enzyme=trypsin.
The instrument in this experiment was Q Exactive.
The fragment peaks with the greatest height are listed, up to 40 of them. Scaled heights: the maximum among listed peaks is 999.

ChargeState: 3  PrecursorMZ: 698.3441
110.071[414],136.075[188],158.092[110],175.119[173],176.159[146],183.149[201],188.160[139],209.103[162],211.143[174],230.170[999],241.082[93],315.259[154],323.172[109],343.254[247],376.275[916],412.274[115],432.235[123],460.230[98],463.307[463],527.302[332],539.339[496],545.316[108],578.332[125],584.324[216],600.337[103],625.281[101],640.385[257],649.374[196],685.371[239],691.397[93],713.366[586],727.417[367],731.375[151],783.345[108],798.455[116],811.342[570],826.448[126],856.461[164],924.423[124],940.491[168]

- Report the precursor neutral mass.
  Result 2092.010 Da; calc: (m/z − 1.00728) × 3.

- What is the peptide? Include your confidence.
  1) (+229.16)-LS(+79.97)DGEINAQESTYK(+229.16): 0.99

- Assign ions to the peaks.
  230.170: cleaved tag, 376.275: y1, 713.366: b5-H3PO4, 811.342: b5, 539.339: y2, 727.417: y4, 527.302: b3-H3PO4, 640.385: y3, 343.254: b1, 584.324: b4-H3PO4, 136.075: Y immonium, 940.491: b7-H3PO4, 856.461: y5, 315.259: a1, 826.448: b6-H3PO4, 924.423: b6, 412.274: b2-H3PO4, 783.345: a5, 625.281: b3

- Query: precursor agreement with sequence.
  From the calculated m/z, 698.3450, an error of -1.3 ppm follows.

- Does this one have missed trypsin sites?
  Missed sites: 0.

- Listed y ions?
  y1, y2, y3, y4 and y5.